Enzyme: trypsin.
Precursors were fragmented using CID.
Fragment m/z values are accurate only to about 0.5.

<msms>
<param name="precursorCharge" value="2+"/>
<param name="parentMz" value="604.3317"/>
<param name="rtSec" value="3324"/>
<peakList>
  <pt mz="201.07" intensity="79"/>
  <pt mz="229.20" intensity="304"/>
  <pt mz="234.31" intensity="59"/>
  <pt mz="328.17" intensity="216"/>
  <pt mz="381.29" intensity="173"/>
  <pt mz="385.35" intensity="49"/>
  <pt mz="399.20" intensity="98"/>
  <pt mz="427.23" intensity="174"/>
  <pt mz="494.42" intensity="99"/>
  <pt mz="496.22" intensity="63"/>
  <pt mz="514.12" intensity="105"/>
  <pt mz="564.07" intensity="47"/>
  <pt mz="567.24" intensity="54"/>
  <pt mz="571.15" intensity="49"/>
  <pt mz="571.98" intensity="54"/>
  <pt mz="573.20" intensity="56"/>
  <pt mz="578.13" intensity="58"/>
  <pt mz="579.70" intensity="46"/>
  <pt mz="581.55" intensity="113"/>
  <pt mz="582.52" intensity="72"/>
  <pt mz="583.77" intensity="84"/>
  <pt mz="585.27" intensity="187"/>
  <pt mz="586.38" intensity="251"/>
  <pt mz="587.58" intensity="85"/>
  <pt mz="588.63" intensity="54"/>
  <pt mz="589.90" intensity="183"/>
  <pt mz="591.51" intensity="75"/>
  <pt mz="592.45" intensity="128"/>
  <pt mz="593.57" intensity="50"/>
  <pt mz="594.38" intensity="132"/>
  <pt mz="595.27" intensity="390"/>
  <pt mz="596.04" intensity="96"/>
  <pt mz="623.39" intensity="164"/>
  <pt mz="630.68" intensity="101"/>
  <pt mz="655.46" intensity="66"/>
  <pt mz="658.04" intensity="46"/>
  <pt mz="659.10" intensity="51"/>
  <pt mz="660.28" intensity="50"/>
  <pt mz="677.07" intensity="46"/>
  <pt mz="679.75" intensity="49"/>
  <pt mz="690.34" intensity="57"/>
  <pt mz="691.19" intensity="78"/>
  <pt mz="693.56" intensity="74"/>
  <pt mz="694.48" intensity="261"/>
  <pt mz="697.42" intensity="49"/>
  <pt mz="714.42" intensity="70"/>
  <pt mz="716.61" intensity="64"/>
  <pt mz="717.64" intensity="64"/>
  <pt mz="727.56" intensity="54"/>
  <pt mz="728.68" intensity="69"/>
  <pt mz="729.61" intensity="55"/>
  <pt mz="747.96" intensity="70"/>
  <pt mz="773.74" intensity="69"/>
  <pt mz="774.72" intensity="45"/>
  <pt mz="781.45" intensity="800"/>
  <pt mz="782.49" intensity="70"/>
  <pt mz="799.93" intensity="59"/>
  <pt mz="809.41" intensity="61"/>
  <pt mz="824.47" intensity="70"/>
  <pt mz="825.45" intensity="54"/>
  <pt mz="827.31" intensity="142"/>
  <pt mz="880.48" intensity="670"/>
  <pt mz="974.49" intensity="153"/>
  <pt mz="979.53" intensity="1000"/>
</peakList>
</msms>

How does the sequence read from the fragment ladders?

Precursor m/z = 604.3317, charge = 2+, neutral mass = 1206.649 Da.

Starting from water plus a proton (19.018), the y series reads from the C-terminus:
y2 234.31: +215.29 = tentatively K/Q + S, or N + T, order unknown
y3 381.29: +146.98 = F
y4 494.42: +113.13 = L/I
y5 623.39: +128.97 = E
y6 694.48: +71.09 = A
y7 781.45: +86.97 = S
y8 880.48: +99.03 = V
y9 979.53: +99.05 = V
Whole peptide (MH+) minus the last y ion: 228.13 = tentatively D + L/I, or E + V, or M + P, or N + N, order unknown

Start at 1.007 (a proton) and follow the b series from the N-terminus:
b2 229.20: +228.19 = tentatively D + L/I, or E + V, or M + P, or N + N, order unknown
b3 328.17: +98.97 = V
b4 427.23: +99.06 = V
b5 514.12: +86.89 = S
b6 585.27: +71.15 = A
b7 714.42: +129.15 = E
b8 827.31: +112.89 = L/I
b9 974.49: +147.18 = F
From the last b ion to the whole peptide (MH+, less water): 215.16 = tentatively K/Q + S, or N + T, order unknown

That gives (228.19 Da)VVSAELF(215.29 Da); these steps do not settle the rest. L = Leu or Ile.

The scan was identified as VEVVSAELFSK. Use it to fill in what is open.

228.19 = VE (calculated 228.111)
215.29 = SK (calculated 215.127)
Peptide mass: 1206.650 Da (calculated).

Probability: 0.99
Identified fragments: y2 (234.31); y3 (381.29); y4 (494.42); y5 (623.39); y6 (694.48); y7 (781.45); y8 (880.48); y9 (979.53); b2 (229.20); b3 (328.17); b4 (427.23); b5 (514.12); b6 (585.27); b7 (714.42); b8 (827.31); b9 (974.49); b5-H2O (496.22); b6-H2O (567.24); b8-H2O (809.41); a2 (201.07); a4 (399.20); precursor-H2O(2+) (595.27); y7 13C (782.49)